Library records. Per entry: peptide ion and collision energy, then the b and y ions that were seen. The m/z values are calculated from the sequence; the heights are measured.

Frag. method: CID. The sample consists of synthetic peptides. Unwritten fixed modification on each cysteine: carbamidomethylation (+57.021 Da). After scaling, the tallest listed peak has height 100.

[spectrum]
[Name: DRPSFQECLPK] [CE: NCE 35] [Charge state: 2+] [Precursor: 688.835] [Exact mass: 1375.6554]
244.17 <20> "y2"
272.14 <5> "b2"
357.25 <3> "y3"
366.18 <1> "b6^2+"
369.19 <1> "b3"
430.70 <2> "b7^2+"
456.22 <1> "b4"
461.23 <1> "y7^2+"
504.74 <1> "y8^2+"
510.71 <3> "b8^2+"
517.28 <8> "y4"
553.27 <3> "y9^2+"
567.26 <2> "b9^2+"
603.29 <4> "b5"
615.78 <2> "b10^2+"
631.32 <100> "y10^2+"
646.32 <2> "y5"
731.35 <4> "b6"
774.38 <2> "y6"
860.39 <14> "b7"
921.45 <2> "y7"
1008.48 <1> "y8"
1020.42 <9> "b8"
1105.53 <29> "y9"
1133.50 <53> "b9"
1230.56 <1> "b10"
1261.64 <1> "y10"

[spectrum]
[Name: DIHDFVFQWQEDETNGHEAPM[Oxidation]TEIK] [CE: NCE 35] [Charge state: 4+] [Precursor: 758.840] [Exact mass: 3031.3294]
229.12 <1> "b2"
241.11 <1> "b4^2+"
260.20 <1> "y2"
319.16 <1> "y5^2+"
364.17 <1> "b6^2+"
366.18 <1> "b3"
367.69 <1> "y6^2+"
389.24 <1> "y3"
403.21 <1> "y7^2+"
437.71 <5> "b7^2+"
481.20 <2> "b4"
490.29 <1> "y4"
501.74 <14> "b8^2+"
536.26 <2> "y9^2+"
564.77 <2> "y10^2+"
572.92 <3> "y15^3+"
594.78 <30> "b9^2+"
615.60 <12> "y16^3+"
621.79 <4> "y11^2+"
628.27 <8> "b5"
637.32 <2> "y5"
658.81 <21> "b10^2+"
672.32 <16> "y12^2+"
677.63 <48> "y17^3+"
700.30 <3> "b17^3+"
720.32 <19> "y18^3+"
723.33 <21> "b11^2+"
727.34 <39> "b6"
734.38 <8> "y6"
736.84 <11> "y13^2+"
743.32 <6> "b18^3+"
780.84 <2> "b12^2+"
794.35 <39> "y14^2+"
802.36 <2> "y20^3+"
805.41 <2> "y7"
845.36 <3> "b13^2+"
848.36 <1> "b21^3+"
851.38 <3> "y21^3+"
858.87 <100> "y15^2+"
874.41 <18> "b7"
882.04 <2> "b22^3+"
889.73 <3> "y22^3+"
895.89 <2> "b14^2+"
922.90 <64> "y16^2+"
925.05 <2> "b23^3+"
934.46 <2> "y8"
935.41 <3> "y23^3+"
952.91 <3> "b15^2+"
962.75 <2> "b24^3+"
981.42 <2> "b16^2+"
1002.47 <37> "b8"
1015.94 <89> "y17^2+"
1071.51 <6> "y9"
1079.97 <3> "y18^2+"
1114.47 <1> "b18^2+"
1128.54 <1> "y10"
1149.99 <1> "b19^2+"
1153.51 <2> "y19^2+"
1188.55 <5> "b9"
1198.51 <1> "b20^2+"
1242.58 <1> "y11"
1276.57 <1> "y21^2+"
1316.61 <2> "b10"
1343.63 <1> "y12"
1445.65 <1> "b11"
1472.67 <1> "y13"
1560.68 <1> "b12"

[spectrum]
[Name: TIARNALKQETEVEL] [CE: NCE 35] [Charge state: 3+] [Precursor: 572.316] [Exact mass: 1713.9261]
215.14 <1> "b2"
221.64 <1> "b4^2+"
261.14 <2> "y2"
286.18 <1> "b3"
314.18 <1> "b6^2+"
360.21 <1> "y3"
370.72 <1> "b7^2+"
434.77 <1> "b8^2+"
442.28 <1> "b4"
488.25 <1> "y8^2+"
489.26 <1> "y4"
544.80 <1> "y9^2+"
556.32 <1> "b5"
563.32 <2> "b10^2+"
580.31 <1> "y10^2+"
590.30 <1> "y5"
613.85 <2> "b11^2+"
627.36 <1> "b6"
637.34 <1> "y11^2+"
678.37 <7> "b12^2+"
715.39 <1> "y12^2+"
719.35 <2> "y6"
727.90 <20> "b13^2+"
740.44 <1> "b7"
750.90 <3> "y13^2+"
792.42 <100> "b14^2+"
807.45 <1> "y14^2+"
847.40 <1> "y7"
868.54 <1> "b8"
975.50 <1> "y8"
996.59 <1> "b9"
1088.58 <1> "y9"
1125.64 <1> "b10"

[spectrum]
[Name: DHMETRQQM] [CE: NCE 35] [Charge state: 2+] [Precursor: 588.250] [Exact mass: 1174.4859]
253.09 <80> "b2"
257.09 <1> "b4^2+"
278.12 <2> "y2"
384.13 <39> "b3"
406.18 <3> "y3"
449.70 <6> "b7^2+"
462.21 <1> "y7^2+"
513.18 <19> "b4"
513.72 <88> "b8^2+"
530.74 <61> "y8^2+"
562.28 <18> "y4"
614.22 <5> "b5"
663.32 <38> "y5"
770.33 <10> "b6"
792.37 <66> "y6"
898.38 <12> "b7"
923.41 <100> "y7"
1026.44 <1> "b8"

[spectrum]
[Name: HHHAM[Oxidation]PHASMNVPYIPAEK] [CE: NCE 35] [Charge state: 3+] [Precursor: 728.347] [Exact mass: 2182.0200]
242.11 <1> "b4^2+"
275.13 <17> "b2"
276.16 <5> "y2"
347.19 <1> "y3"
364.16 <1> "b6^2+"
409.23 <2> "y7^2+"
412.18 <1> "b3"
432.69 <7> "b7^2+"
444.25 <31> "y4"
468.21 <9> "b8^2+"
483.22 <2> "b4"
511.72 <2> "b9^2+"
515.78 <1> "y9^2+"
557.33 <3> "y5"
577.24 <4> "b10^2+"
581.30 <1> "y10^2+"
630.26 <8> "b5"
634.26 <23> "b11^2+"
683.80 <86> "b12^2+"
720.39 <3> "y6"
777.39 <10> "y14^2+"
813.86 <10> "b14^2+"
817.45 <69> "y7"
850.91 <5> "y15^2+"
864.37 <2> "b7"
870.40 <39> "b15^2+"
916.51 <6> "y8"
918.92 <2> "b16^2+"
935.41 <1> "b8"
954.96 <100> "y17^2+"
1018.96 <8> "b18^2+"
1022.44 <1> "b9"
1030.56 <11> "y9"
1153.48 <1> "b10"
1161.60 <3> "y10"
1248.63 <6> "y11"
1267.52 <1> "b11"
1319.67 <5> "y12"
1366.59 <2> "b12"
1456.73 <1> "y13"
1553.78 <1> "y14"
1700.81 <1> "y15"

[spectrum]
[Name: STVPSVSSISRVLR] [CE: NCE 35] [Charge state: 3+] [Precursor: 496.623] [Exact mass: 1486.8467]
175.12 <1> "y1"
189.09 <4> "b2"
272.19 <1> "y4^2+"
288.16 <4> "b3"
288.20 <4> "y2"
372.25 <1> "y6^2+"
385.21 <1> "b4"
387.27 <1> "y3"
415.76 <1> "y7^2+"
459.28 <1> "y8^2+"
472.24 <1> "b5"
508.81 <1> "y9^2+"
543.37 <1> "y4"
551.30 <1> "b11^2+"
552.33 <2> "y10^2+"
571.31 <1> "b6"
600.83 <100> "b12^2+"
600.86 <100> "y11^2+"
630.40 <1> "y5"
650.39 <38> "y12^2+"
657.37 <1> "b13^2+"
658.34 <1> "b7"
700.91 <1> "y13^2+"
745.37 <1> "b8"
830.52 <1> "y7"
917.55 <1> "y8"
945.49 <1> "b10"
1101.59 <1> "b11"

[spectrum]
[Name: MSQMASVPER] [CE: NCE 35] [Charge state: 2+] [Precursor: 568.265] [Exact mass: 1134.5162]
175.12 <1> "y1"
219.08 <1> "b2"
294.16 <1> "y5^2+"
304.16 <1> "y2"
347.14 <11> "b3"
395.20 <1> "y7^2+"
401.21 <100> "y3"
459.23 <14> "y8^2+"
478.18 <12> "b4"
500.28 <22> "y4"
502.75 <5> "y9^2+"
549.22 <25> "b5"
587.31 <52> "y5"
636.25 <8> "b6"
658.35 <40> "y6"
735.32 <23> "b7"
789.39 <28> "y7"
832.37 <1> "b8"
917.45 <5> "y8"
961.41 <1> "b9"
1004.48 <4> "y9"

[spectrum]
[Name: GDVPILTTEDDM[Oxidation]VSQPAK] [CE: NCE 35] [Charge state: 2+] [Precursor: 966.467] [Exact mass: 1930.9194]
272.12 <1> "b3"
315.20 <18> "y3"
369.18 <2> "b4"
443.26 <4> "y4"
482.26 <5> "b5"
530.29 <12> "y5"
568.25 <1> "y10^2+"
595.34 <9> "b6"
618.77 <1> "y11^2+"
629.36 <4> "y6"
669.30 <1> "y12^2+"
696.39 <6> "b7"
725.84 <2> "y13^2+"
776.40 <5> "y7"
782.38 <1> "y14^2+"
797.44 <4> "b8"
830.91 <100> "y15^2+"
880.44 <10> "y16^2+"
891.42 <8> "y8"
926.48 <8> "b9"
937.96 <2> "y17^2+"
1006.45 <19> "y9"
1041.51 <3> "b10"
1135.49 <18> "y10"
1156.54 <3> "b11"
1236.54 <33> "y11"
1303.57 <2> "b12"
1337.59 <42> "y12"
1402.64 <9> "b13"
1450.67 <21> "y13"
1489.67 <6> "b14"
1563.76 <2> "y14"
1617.73 <24> "b15"
1660.81 <2> "y15"
1714.78 <1> "b16"
1759.88 <1> "y16"
1785.82 <3> "b17"

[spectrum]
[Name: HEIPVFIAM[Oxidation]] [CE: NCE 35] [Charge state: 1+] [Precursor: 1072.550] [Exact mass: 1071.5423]
350.17 <2> "y3"
380.19 <10> "b3"
477.25 <1> "b4"
497.24 <8> "y4"
576.31 <16> "b5"
596.31 <1> "y5"
693.36 <91> "y6"
723.38 <49> "b6"
806.45 <28> "y7"
836.47 <100> "b7"
907.50 <94> "b8"
935.49 <3> "y8"

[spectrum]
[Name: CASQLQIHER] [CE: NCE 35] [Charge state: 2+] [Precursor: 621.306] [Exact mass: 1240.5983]
175.12 <2> "y1"
232.08 <19> "b2"
304.16 <28> "y2"
319.11 <13> "b3"
341.69 <1> "y5^2+"
398.23 <3> "y6^2+"
441.22 <100> "y3"
447.17 <12> "b4"
462.26 <4> "y7^2+"
505.77 <63> "y8^2+"
534.25 <2> "b9^2+"
541.29 <10> "y9^2+"
554.30 <69> "y4"
560.25 <20> "b5"
682.36 <90> "y5"
688.31 <13> "b6"
795.45 <63> "y6"
801.39 <20> "b7"
923.51 <30> "y7"
938.45 <31> "b8"
1010.54 <56> "y8"
1067.49 <19> "b9"
1081.57 <1> "y9"

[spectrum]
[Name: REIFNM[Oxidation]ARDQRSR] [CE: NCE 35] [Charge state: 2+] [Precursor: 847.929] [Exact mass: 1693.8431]
262.15 <1> "y2"
286.15 <1> "b2"
409.22 <1> "y6^2+"
418.25 <1> "y3"
518.26 <1> "y8^2+"
546.30 <6> "b4"
546.31 <6> "y4"
660.35 <2> "b5"
661.34 <3> "y5"
705.36 <1> "y11^2+"
717.36 <5> "b11^2+"
760.87 <18> "b12^2+"
769.88 <31> "y12^2+"
807.38 <100> "b6"
817.44 <5> "y6"
1034.52 <3> "b8"
1035.51 <1> "y8"
1149.55 <6> "b9"
1149.55 <6> "y9"
1277.61 <1> "b10"
1296.62 <1> "y10"
1433.71 <1> "b11"